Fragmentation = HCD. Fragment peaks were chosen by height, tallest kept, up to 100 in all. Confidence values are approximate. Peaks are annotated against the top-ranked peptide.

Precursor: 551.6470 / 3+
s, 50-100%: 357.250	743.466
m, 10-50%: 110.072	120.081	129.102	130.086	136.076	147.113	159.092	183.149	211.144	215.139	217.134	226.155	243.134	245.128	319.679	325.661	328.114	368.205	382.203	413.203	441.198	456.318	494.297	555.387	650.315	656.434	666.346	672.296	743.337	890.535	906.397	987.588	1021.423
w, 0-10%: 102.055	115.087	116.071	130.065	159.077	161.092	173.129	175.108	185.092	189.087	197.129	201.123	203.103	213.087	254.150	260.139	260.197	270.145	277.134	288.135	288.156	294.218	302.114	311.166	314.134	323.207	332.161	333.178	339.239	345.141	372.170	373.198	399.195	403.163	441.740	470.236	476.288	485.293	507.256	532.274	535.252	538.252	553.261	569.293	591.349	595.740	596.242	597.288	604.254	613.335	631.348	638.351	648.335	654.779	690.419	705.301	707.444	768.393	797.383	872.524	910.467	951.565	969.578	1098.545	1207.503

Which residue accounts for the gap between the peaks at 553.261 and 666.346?
The peaks are 113.085 apart, matching leucine or isoleucine (L/I) with residue mass 113.084.

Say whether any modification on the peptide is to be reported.
The answer is no.

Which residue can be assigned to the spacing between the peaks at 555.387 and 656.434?
The peaks are 101.047 apart, matching threonine (T) with residue mass 101.048.

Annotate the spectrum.
m/z 120.081: imm. F
m/z 129.102: y1-H2O
m/z 130.086: y1-NH3
m/z 147.113: y1
m/z 226.155: b2
m/z 260.197: y2
m/z 270.145: internal STV-H2O
m/z 277.134: b5^2
m/z 288.156: internal STV
m/z 323.207: b3
m/z 328.114: internal PDD
m/z 332.161: internal PFS
m/z 339.239: y3-H2O
m/z 357.250: y3
m/z 373.198: b7-H2O^2
m/z 382.203: b7^2
m/z 441.198: internal PDDL
m/z 456.318: y4
m/z 485.293: y9-H2O^2
m/z 494.297: y9^2
m/z 532.274: internal PFSTV
m/z 535.252: b5-H2O
m/z 538.252: internal PDDLP
m/z 553.261: b5
m/z 555.387: y5
m/z 631.348: internal PFSTVV
m/z 638.351: a6
m/z 648.335: b6-H2O
m/z 656.434: y6
m/z 666.346: b6
m/z 743.466: y7
m/z 872.524: y8-H2O
m/z 890.535: y8
m/z 910.467: b8
m/z 969.578: y9-H2O
m/z 987.588: y9
m/z 1098.545: b10

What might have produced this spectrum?
* PKPDDLPFSTVVPLK (0.99)

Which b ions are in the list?
b2, b3, b5, b6, b7, b8 and b10.

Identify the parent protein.
Beta-2-glycoprotein 1 (APOH, P02749), residues 24 to 38.

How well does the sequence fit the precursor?
Error in ppm: +0.4 (calculated m/z 551.6468).

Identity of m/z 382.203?
The peak at m/z 382.203 comes from b7^2, that is, the first 7 residues (PKPDDLP), charge 2+.